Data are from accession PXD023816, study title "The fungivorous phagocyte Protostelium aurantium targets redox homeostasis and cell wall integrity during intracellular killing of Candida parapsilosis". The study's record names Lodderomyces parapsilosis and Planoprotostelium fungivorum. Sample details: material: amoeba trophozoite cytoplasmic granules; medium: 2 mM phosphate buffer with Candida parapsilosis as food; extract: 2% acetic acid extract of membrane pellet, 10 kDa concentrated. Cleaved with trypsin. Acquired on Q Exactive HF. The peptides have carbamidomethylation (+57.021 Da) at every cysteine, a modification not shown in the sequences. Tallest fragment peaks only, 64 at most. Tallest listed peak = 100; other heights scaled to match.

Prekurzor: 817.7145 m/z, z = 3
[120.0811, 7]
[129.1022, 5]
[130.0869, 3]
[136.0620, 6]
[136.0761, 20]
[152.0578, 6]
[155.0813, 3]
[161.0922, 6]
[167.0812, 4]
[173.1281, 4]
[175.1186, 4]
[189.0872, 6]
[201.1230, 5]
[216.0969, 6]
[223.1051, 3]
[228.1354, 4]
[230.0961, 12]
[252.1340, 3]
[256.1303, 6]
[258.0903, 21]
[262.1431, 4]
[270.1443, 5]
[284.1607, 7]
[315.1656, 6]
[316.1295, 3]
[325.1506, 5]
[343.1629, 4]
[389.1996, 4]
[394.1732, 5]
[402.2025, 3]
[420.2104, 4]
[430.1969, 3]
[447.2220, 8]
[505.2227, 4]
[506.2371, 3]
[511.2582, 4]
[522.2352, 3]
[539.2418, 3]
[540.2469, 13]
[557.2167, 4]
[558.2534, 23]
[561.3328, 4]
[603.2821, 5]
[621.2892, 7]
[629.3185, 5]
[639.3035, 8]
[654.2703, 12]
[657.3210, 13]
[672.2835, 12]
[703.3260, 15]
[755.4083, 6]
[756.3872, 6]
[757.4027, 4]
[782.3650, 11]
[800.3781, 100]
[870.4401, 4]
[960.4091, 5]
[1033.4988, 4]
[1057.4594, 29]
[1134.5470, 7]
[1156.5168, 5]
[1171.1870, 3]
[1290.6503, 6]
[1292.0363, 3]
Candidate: TSLSSYPGTSSQVVPCPPTNEDK, probability 0.90
Mass error: -2.2 ppm
Share of listed intensity explained: 67%
Bond coverage: 10 of 22
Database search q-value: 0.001
Taxon: Planoprotostelium fungivorum
What each peak is:
- y2, 262.1431
- y4, 505.2227
- y6, 703.3260
- y7, 800.3781
- y8, 960.4091
- y9, 1057.4594
- y10, 1156.5168
- b2, 189.0872
- b4, 389.1996
- b6, 639.3035
- y1-H2O, 129.1022
- y1-NH3, 130.0869
- y6-H2O²⁺, 343.1629
- y7-H2O, 782.3650
- b3-H2O, 284.1607
- b6-H2O, 621.2892
- a2, 161.0922
- internal-PG, 155.0813
- internal-SL-CO, 173.1281
- internal-SL, 201.1230
- internal-SQ, 216.0969
- internal-QV, 228.1354
- internal-PC-CO, 230.0961
- internal-PGT, 256.1303
- internal-PC, 258.0903
- internal-SQV, 315.1656
- internal-PPTNE, 539.2418
- internal-PTNED, 557.2167
- internal-PGTSSQ, 558.2534
- internal-PPTNED, 654.2703
- Y immonium, 136.0761